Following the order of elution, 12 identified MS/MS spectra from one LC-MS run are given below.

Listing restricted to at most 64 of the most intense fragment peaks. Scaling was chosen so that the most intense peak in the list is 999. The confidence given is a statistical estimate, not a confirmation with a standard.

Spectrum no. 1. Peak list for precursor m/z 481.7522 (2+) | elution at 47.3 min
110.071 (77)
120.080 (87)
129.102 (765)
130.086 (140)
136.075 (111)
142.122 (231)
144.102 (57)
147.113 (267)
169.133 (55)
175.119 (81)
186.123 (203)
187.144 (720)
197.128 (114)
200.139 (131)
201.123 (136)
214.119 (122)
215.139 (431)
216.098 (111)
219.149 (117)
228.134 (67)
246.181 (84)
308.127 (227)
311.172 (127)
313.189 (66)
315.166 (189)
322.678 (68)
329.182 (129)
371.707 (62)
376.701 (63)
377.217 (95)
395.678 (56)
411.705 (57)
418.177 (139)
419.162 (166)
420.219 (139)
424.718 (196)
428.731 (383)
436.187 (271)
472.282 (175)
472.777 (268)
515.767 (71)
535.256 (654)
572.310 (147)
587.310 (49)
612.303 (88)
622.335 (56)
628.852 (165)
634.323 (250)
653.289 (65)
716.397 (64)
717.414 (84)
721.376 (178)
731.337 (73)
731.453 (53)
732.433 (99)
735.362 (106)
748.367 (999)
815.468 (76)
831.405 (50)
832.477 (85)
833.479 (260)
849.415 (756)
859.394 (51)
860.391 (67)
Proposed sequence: ITNVVQC[+58.0055]K
Match probability: 0.90
From protein: Aspartate carbamoyltransferase regulatory subunit (ABID13_005376, A0A3E2VGD2)
Annotation: 748.367 y6 | 129.102 y1-18 | 849.415 y7 | 187.144 a2 | 535.256 y4 | 215.139 b2 | 436.187 y3 | 147.113 y1 | 634.323 y5 | 308.127 y2 | 186.123 int. NV-28 | 315.166 int. TNV | 419.162 y3-17 | 130.086 y1-17 | 418.177 y3-18 | 200.139 int. VQ-28 | 329.182 b3 | 311.172 b3-18 | 214.119 int. NV | 197.128 b2-18 | 216.098 int. TN | 731.337 y6-17 | 228.134 int. VQ | 313.189 int. NVV | 831.405 y7-18

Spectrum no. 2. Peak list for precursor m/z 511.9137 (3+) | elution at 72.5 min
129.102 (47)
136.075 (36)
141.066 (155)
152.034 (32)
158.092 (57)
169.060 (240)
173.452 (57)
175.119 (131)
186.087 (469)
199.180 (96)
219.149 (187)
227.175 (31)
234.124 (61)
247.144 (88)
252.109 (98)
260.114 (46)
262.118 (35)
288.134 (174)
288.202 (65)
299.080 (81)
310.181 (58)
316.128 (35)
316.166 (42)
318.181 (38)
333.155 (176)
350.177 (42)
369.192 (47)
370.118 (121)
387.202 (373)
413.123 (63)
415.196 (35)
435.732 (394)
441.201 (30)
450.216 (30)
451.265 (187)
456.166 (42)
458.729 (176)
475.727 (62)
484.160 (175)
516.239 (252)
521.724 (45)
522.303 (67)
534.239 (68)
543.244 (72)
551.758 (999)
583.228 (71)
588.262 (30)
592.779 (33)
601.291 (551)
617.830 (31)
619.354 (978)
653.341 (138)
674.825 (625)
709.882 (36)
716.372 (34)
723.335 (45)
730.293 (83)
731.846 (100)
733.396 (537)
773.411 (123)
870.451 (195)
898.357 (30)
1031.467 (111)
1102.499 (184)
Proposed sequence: ANFVAC[+58.0055]HNPAYIR
Match probability: 0.90
From protein: Pyruvate synthase (nifJ, C0D1Y1)
Annotation: 551.758 y9^2+ | 619.354 y5 | 674.825 y11^2+ | 601.291 y10^2+ | 733.396 y6 | 186.087 b2 | 435.732 y7^2+ | 516.239 y8^2+ | 169.060 b2-17 | 870.451 y7 | 219.149 int. FV-28 | 451.265 y3 | 1102.499 y9 | 333.155 b3 | 484.160 int. AC[+58.0055]HN | 175.119 y1 | 370.118 int. AC[+58.0055]H | 1031.467 y8 | 731.846 y12^2+ | 252.109 int. HN | 247.144 int. FV | 299.080 int. C[+58.0055]H | 543.244 y9-17^2+ | 522.303 y4 | 288.202 y2 | 413.123 int. C[+58.0055]HN | 234.124 int. NF-28 | 310.181 y5^2+ | 158.092 a2 | 723.335 y12-17^2+ | 318.181 int. FVA | 136.075 immonium Y | 262.118 int. NF | 415.196 b4-17 | 316.128 b3-17 | 716.372 y6-17 | 592.779 y10-17^2+ | 898.357 b8-17 | 450.216 y11^3+

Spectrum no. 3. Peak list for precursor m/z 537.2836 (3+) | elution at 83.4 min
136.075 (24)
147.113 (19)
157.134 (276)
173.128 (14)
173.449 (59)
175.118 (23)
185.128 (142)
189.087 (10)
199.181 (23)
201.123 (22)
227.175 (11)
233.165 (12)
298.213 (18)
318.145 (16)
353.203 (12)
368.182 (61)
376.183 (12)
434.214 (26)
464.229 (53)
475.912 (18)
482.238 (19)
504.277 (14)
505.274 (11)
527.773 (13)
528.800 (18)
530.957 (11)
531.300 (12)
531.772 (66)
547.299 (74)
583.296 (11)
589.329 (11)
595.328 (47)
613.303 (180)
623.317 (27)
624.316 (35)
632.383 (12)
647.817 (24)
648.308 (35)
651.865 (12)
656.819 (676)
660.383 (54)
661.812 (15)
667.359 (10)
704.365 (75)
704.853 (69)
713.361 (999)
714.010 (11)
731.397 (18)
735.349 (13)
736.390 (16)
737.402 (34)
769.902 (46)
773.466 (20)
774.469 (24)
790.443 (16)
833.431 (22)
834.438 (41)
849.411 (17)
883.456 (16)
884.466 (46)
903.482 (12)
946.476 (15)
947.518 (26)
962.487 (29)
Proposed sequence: ALLSYVIDRDKC[+58.0055]R
Match probability: 0.90
Annotation: 713.361 y11^2+ | 656.819 y10^2+ | 157.134 a2 | 613.303 y9^2+ | 185.128 b2 | 704.853 y11-17^2+ | 531.772 y8^2+ | 368.182 y5^2+ | 464.229 y3 | 769.902 y12^2+ | 648.308 y10-17^2+ | 136.075 immonium Y | 647.817 y10-18^2+ | 199.181 int. LL-28 | 175.118 y1 | 201.123 int. LS | 482.238 y7^2+ | 298.213 b3 | 475.912 y11^3+ | 173.128 int. LS-28 | 735.349 y5 | 227.175 int. LL
Likely interfering peptide: RYNLLLESLKNDK (3+, m/z 535.97): 147.113 y1 | 376.183 y3 | 434.214 b3 | 504.277 y4 | 547.299 b4 | 660.383 b5 | 773.466 b6 | 833.431 y7

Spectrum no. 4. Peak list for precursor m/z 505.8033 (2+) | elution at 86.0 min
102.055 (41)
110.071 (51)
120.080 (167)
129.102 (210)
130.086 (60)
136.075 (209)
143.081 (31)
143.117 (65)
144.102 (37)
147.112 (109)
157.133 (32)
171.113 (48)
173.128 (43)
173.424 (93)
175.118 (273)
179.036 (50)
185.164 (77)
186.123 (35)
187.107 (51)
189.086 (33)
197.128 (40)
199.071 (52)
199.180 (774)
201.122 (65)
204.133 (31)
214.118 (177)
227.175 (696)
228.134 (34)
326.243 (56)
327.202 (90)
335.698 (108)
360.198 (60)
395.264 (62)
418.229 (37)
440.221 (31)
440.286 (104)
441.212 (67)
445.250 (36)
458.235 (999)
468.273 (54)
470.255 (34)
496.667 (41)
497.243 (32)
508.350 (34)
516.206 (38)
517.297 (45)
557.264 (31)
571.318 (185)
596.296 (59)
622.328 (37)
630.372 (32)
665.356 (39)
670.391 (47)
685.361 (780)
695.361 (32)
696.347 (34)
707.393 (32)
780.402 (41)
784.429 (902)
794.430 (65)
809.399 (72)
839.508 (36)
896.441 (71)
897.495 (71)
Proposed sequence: LLVNIPADR
Match probability: 0.99
From protein: Dihydrofolate reductase (folA, C0CXS5); Order taken from the database: P6-D8
Annotation: 458.235 y4 | 784.429 y7 | 685.361 y6 | 199.180 a2 | 227.175 b2 | 175.118 y1 | 571.318 y5 | 214.118 int. VN | 440.286 b4 | 327.202 int. LVN | 441.212 y4-17 | 326.243 b3 | 186.123 int. VN-28 | 228.134 int. NI | 440.221 y4-18

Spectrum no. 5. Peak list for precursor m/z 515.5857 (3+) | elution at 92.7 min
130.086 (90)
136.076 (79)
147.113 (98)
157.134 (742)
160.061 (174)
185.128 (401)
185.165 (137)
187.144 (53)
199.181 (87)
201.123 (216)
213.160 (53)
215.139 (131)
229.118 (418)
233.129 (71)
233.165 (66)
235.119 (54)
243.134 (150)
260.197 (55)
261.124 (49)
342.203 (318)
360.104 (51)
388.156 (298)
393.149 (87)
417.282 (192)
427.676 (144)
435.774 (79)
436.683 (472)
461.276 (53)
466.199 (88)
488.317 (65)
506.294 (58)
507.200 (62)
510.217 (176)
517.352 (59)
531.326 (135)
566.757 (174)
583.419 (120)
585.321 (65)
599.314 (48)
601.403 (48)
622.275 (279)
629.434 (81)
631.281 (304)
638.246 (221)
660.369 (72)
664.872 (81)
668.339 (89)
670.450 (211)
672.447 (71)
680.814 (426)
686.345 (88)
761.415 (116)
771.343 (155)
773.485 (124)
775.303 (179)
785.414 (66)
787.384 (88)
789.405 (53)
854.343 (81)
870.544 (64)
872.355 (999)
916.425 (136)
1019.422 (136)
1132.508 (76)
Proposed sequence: ALVELFPHGDTC[+58.0055]GK
Match probability: 0.90
Annotation: 872.355 y8 | 157.134 a2 | 436.683 y8^2+ | 680.814 y12^2+ | 229.118 int. VE | 185.128 b2 | 342.203 int. LVE | 631.281 y11^2+ | 388.156 y7^2+ | 622.275 y11-18^2+ | 638.246 y6 | 201.123 int. VE-28 | 775.303 y7 | 510.217 y9^2+ | 566.757 y10^2+ | 243.134 int. EL | 427.676 y8-18^2+ | 185.165 int. LV-28 | 1019.422 y9 | 215.139 int. EL-28 | 147.113 y1 | 130.086 y1-17 | 466.199 y4 | 854.343 y8-18 | 1132.508 y10 | 235.119 int. PH | 213.160 int. LV

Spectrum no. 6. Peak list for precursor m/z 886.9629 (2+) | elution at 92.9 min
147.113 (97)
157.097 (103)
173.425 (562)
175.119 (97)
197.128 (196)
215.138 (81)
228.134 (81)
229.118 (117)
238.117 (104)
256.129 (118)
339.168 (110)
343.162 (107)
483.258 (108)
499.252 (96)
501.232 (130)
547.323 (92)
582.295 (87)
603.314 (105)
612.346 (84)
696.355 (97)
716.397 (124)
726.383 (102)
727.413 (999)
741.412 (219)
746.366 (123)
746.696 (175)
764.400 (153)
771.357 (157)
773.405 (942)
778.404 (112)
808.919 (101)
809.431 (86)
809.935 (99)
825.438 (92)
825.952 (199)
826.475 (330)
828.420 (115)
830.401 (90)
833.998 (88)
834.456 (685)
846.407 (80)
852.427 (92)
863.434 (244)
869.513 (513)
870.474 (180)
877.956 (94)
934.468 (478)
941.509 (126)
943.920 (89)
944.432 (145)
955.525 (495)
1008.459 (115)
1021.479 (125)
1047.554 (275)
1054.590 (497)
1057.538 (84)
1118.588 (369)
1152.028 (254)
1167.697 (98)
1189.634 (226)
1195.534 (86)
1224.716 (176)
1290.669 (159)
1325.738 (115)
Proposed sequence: VGAPGTTAALAM(+15.99)LNDQVK
Match probability: 0.99
Order taken from the database: V1-G2, P4-G5, N14-V17
Annotation: 773.405 y15^2+ | 1054.590 y10-64 | 934.468 y8 | 1118.588 y10 | 1047.554 y9 | 863.434 y7 | 1189.634 y11 | 870.474 y8-64 | 1290.669 y12 | 764.400 y15-18^2+ | 716.397 y6 | 256.129 int. PGT | 828.420 y17-18^2+ | 483.258 b6 | 343.162 int. LND | 603.314 y5 | 238.117 int. PGT-18 | 157.097 b2 | 726.383 b9 | 808.919 y16^2+ | 147.113 y1 | 696.355 y13^2+ | 499.252 int. PGTTAA | 877.956 precursor-18^2+ | 1057.538 b12 | 228.134 b3 | 846.407 y7-17

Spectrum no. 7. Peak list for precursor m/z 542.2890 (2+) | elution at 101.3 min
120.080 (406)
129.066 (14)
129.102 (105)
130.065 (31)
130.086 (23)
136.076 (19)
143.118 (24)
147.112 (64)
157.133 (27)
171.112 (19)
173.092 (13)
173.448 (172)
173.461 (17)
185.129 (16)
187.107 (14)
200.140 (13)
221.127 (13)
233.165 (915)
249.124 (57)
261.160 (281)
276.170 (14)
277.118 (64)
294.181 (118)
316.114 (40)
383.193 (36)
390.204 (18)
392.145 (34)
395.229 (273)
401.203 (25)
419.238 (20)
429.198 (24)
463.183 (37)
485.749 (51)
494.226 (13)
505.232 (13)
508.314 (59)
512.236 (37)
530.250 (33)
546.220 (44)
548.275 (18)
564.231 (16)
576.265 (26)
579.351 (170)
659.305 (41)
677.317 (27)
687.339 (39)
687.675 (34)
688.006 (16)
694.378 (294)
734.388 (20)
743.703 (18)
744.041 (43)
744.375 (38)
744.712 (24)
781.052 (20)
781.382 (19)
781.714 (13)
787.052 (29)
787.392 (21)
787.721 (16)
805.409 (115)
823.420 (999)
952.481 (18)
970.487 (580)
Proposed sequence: IFEDAITFK
Match probability: 0.99
Order taken from the database: none
Annotation: 823.420 y7 | 233.165 a2 | 970.487 y8 | 120.080 immonium F | 694.378 y6 | 261.160 b2 | 395.229 y3 | 579.351 y5 | 294.181 y2 | 805.409 y7-18 | 129.102 y1-18 | 277.118 int. FE | 147.112 y1 | 508.314 y4 | 249.124 int. TF | 485.749 y8^2+ | 316.114 int. EDA | 463.183 int. FEDA | 392.145 int. FED | 157.133 int. AI-28 | 576.265 b5 | 401.203 int. DAIT | 429.198 int. EDAI | 130.086 y1-17 | 548.275 a5 | 952.481 y8-18 | 390.204 b3 | 185.129 int. AI | 276.170 y2-18 | 505.232 b4 | 221.127 int. TF-28

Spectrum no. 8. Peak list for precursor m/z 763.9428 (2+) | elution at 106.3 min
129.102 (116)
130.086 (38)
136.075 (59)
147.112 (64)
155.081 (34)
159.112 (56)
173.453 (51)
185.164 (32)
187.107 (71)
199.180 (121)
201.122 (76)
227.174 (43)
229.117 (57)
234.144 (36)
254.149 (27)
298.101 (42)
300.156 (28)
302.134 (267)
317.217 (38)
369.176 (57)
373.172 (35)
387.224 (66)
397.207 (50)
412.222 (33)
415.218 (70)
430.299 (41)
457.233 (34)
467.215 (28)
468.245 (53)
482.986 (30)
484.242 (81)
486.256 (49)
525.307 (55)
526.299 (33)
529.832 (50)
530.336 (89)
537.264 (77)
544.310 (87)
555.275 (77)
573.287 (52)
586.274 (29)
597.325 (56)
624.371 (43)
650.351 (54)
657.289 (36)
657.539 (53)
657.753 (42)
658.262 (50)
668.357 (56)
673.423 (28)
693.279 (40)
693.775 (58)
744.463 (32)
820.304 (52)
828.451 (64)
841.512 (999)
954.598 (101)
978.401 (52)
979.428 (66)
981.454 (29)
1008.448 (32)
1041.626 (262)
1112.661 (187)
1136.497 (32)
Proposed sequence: SVDIASLPAGSVIVAK
Match probability: 0.99
From protein: Phosphoenolpyruvate-protein phosphotransferase (ptsI, C0D234); Order taken from the database: S1-V2, G10-V12, V14-A15
Annotation: 841.512 y9 | 302.134 b3 | 1041.626 y11 | 1112.661 y12 | 129.102 y1-18 | 954.598 y10 | 555.275 b6-18 | 201.122 y2-17 | 187.107 b2 | 415.218 b4 | 387.224 a4 | 147.112 y1 | 229.117 int. DI | 159.112 a2 | 668.357 b7-18 | 468.245 b5-18 | 573.287 b6 | 397.207 b4-18 | 486.256 b5 | 430.299 y4 | 130.086 y1-17 | 317.217 y3 | 744.463 y8 | 673.423 y7 | 300.156 int. DIA

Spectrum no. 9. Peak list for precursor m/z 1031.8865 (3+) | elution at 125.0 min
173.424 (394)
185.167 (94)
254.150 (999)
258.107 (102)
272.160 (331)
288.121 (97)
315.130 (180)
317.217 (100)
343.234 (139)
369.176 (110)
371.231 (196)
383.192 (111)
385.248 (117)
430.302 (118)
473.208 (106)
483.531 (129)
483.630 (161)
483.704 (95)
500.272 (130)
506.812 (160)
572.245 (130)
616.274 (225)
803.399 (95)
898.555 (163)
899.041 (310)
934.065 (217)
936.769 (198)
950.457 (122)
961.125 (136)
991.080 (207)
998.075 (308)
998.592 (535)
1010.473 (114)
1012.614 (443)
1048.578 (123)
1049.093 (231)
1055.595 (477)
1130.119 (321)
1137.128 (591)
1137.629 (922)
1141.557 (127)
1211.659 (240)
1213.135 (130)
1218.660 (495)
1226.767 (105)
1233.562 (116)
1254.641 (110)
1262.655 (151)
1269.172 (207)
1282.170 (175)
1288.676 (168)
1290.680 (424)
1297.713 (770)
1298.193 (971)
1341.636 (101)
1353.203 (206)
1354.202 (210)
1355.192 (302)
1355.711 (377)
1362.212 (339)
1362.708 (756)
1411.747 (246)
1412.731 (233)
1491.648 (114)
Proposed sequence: ASIVEGTYYDQAGTQVIATIPSREILLGK
Match probability: 0.90
From protein: Large ribosomal subunit protein uL10 (rplJ, A0ABV1D9T0); Order taken from the database: A1-I3, A12-I20, P21-I25, L27-K29
Annotation: 254.150 b3-18 | 1137.629 y21^2+ isotope | 1297.713 y24^2+ | 1362.708 y25^2+ isotope | 1137.128 y21^2+ | 1218.660 y22^2+ | 1055.595 y20^2+ | 1012.614 y9 | 1362.212 y25^2+ | 272.160 b3 | 998.075 y19^2+ | 1411.747 y26^2+ | 934.065 y18^2+ | 1269.172 y23^2+ | 1353.203 y25-18^2+ | 371.231 b4 | 315.130 int. DQA | 1288.676 y24-18^2+ | 506.812 y9^2+ | 343.234 a4 | 500.272 b5 | 430.302 y4 | 317.217 y3 | 288.121 int. EGT | 803.399 b8-18

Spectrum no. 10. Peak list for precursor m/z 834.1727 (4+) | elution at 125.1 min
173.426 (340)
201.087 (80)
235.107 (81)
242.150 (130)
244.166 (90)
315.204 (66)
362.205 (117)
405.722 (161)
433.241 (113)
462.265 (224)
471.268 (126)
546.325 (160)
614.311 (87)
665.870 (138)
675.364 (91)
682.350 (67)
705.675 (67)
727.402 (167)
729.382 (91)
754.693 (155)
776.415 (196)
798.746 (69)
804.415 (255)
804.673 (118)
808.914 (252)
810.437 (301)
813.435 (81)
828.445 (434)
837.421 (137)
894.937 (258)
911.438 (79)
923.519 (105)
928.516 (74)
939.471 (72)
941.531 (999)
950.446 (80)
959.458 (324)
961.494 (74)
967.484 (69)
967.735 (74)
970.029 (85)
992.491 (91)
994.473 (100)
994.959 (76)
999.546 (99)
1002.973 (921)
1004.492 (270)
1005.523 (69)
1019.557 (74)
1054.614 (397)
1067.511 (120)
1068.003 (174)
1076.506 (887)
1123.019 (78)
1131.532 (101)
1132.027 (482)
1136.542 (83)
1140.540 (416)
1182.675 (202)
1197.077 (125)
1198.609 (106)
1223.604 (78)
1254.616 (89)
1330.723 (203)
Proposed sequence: KLADGEITLIQFSEDNNDPTKDLTELANTK
Match probability: 0.99
From protein: Uncharacterized protein (CLOSTASPAR_02729, C0D0E3); Order taken from the database: K1-E6, N16-D18, P19-L23, N28-K30
Annotation: 941.531 b9 | 1002.973 y18^2+ | 1076.506 y19^2+ | 1132.027 y20-17^2+ | 828.445 b8 | 1140.540 y20^2+ | 1054.614 b10 | 959.458 y17^2+ | 810.437 b8-18 | 894.937 y16^2+ | 462.265 b9-18^2+ | 1330.723 y12 | 1182.675 b11 | 776.415 y7 | 1068.003 y19-17^2+ | 727.402 b7 | 405.722 b8-18^2+ | 546.325 y5 | 665.870 y12^2+ | 837.421 y15^2+ | 242.150 int. IQ | 471.268 b9^2+ | 1197.077 y21^2+ | 1067.511 y19-18^2+ | 362.205 y3 | 433.241 y4 | 923.519 b9-18 | 1131.532 y20-18^2+ | 675.364 y6 | 614.311 b6 | 235.107 int. FS | 950.446 y17-18^2+

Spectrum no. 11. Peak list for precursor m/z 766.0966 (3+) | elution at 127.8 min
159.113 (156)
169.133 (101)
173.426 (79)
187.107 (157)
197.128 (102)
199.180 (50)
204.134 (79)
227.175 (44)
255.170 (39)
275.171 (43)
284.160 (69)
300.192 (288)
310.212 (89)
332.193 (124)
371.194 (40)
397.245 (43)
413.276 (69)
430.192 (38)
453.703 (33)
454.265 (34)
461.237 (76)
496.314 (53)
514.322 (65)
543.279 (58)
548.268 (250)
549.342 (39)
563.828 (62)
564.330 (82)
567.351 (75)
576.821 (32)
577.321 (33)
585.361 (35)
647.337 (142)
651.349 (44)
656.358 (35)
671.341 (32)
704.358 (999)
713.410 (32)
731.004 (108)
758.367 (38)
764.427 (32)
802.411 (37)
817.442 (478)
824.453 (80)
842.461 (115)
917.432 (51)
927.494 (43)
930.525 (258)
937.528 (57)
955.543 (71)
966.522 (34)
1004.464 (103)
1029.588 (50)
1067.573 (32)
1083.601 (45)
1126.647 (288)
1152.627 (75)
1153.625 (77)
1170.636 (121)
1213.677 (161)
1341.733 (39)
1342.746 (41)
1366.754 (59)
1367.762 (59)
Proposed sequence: SVLLTAQELQSPVILGVSEGAGK
Match probability: 0.99
From protein: Fructose-1,6-bisphosphate aldolase, class II (fba, C0CU23); Order taken from the database: S1-V2, G22-K23
Annotation: 704.358 y8 | 817.442 y9 | 300.192 b3 | 1126.647 y12 | 930.525 y10 | 548.268 y6 | 1213.677 y13 | 187.107 b2 | 159.113 a2 | 647.337 y7 | 332.193 y4 | 1170.636 b11 | 842.461 b8 | 197.128 int. PV | 169.133 int. PV-28 | 310.212 int. PVI | 564.330 y12^2+ isotope | 824.453 b8-18 | 204.134 y2 | 1153.625 b11-18 isotope | 461.237 y5 | 1152.627 b11-18 | 567.351 b6-18 | 955.543 b9 | 284.160 int. SPV | 413.276 b4 | 514.322 b5 | 563.828 y12^2+ | 1367.762 b13 isotope | 1366.754 b13 | 937.528 b9-18 | 496.314 b5-18 | 1029.588 y11 | 199.180 int. LL-28 | 1083.601 b10 | 227.175 int. LL | 275.171 y3 | 397.245 int. SPVI | 1342.746 y14 isotope | 371.194 int. QEL | 1341.733 y14 | 430.192 int. TAQE | 585.361 b6 | 713.410 b7

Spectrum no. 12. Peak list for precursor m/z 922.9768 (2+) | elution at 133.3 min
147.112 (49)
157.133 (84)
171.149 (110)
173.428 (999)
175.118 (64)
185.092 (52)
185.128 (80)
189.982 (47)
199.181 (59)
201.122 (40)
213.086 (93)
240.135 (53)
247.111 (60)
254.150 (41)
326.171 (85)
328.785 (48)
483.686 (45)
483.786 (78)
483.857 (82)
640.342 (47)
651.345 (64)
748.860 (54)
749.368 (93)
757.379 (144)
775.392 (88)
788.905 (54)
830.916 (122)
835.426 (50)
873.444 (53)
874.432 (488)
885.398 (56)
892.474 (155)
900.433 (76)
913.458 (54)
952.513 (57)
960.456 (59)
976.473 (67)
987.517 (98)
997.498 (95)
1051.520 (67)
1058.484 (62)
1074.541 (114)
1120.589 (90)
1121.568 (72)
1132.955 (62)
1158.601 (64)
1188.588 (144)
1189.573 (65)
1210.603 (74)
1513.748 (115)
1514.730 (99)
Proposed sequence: ALFPDINSLPNC[+58.0055]EIIK
Match probability: 0.90
From protein: ABC transporter substrate-binding protein (WMQ36_11100, A0ABV1D552)
Annotation: 874.432 y7 | 757.379 y13^2+ | 1188.588 y10 | 830.916 y14^2+ | 1513.748 y13 | 1074.541 y9 | 987.517 y8 | 749.368 y13-17^2+ isotope | 326.171 int. PDI | 157.133 a2 | 185.128 b2 | 651.345 y11^2+ | 748.860 y13-17^2+ | 147.112 y1

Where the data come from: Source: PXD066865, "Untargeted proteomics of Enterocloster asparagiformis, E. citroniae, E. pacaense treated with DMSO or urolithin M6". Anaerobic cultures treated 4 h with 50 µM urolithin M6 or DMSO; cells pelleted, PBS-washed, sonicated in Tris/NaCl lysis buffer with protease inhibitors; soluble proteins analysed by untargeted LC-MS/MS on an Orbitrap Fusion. Sample details: material: cell lysate; treatment: vehicle (DMSO); time: 4 h. Digestion of the proteins employed trypsin. Instrument for these spectra: Orbitrap Fusion.